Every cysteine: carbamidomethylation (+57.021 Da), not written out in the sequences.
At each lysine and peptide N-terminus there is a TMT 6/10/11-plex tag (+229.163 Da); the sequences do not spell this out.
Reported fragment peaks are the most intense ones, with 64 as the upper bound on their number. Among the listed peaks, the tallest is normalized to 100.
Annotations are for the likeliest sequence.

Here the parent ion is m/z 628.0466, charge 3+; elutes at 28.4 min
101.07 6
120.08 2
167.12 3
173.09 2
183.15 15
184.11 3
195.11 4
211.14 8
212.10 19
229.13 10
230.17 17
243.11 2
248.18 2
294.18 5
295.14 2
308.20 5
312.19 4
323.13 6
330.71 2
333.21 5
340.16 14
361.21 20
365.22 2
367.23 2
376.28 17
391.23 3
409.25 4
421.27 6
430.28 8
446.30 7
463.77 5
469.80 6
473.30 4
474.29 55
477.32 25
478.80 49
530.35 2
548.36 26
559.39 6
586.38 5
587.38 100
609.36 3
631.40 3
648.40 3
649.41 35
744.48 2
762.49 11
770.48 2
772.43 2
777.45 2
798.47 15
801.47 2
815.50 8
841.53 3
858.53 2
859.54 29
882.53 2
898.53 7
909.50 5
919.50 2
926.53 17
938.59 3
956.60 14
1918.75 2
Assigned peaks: 376.28 = y1 +K; 477.32 = y2 +T; 548.36 = y3 +A; 649.41 = y4 +T; 762.49 = y5 +L; 859.54 = y6 +P; 430.28 = y6++; 956.60 = y7 +P; 478.80 = y7++; 361.21 = b1 +M; 474.29 = b2 +I; 587.38 = b3 +I; 798.47 = b5 +PN; 926.53 = b6 +Q; 530.35 = y3-H2O; 631.40 = y4-H2O; 744.48 = y5-H2O; 841.53 = y6-H2O; 421.27 = y6-H2O++; 938.59 = y7-H2O; 469.80 = y7-H2O++; 909.50 = b6-NH3; 333.21 = a1; 446.30 = a2; 559.39 = a3; 770.48 = a5; 167.12 = int PP-CO; 173.09 = int TA; 183.15 = int IP-CO; 184.11 = int PN-CO; 195.11 = int PP; 211.14 = int IP; 212.10 = int PN; 243.11 = int NQ; 294.18 = int PLT-H2O; 308.20 = int PPL; 312.19 = int PLT; 340.16 = int PNQ; 409.25 = int PPLT; 101.07 = imm(Q); 230.17 = cleaved tag
Putative peptide: MIIPNQPPLTATK
Posterior probability: 0.99
Next best: none found
PTMs: only the fixed ones; Formula: C80[13C]8H150N18[15N]2O22S; Calculated monoisotopic mass: 1881.1163 Da; Mass error: +0.9 ppm; Matched intensity: 88%; Protein: Lipoma-preferred partner homolog (LPP, Q5F464); Protein positions: 166-178; Protein's organism: Gallus gallus; Neutral mass: 1881.118 Da

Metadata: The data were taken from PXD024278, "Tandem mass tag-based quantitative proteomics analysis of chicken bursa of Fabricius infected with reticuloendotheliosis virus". The sample derives from Gallus gallus. Recorded for this sample: strain: specific-pathogen-free chicken; material: bursa of Fabricius; fraction: 5. Peptides were produced with trypsin as the protease. Spectra were acquired by HCD fragmentation; the instrument was Q Exactive Plus.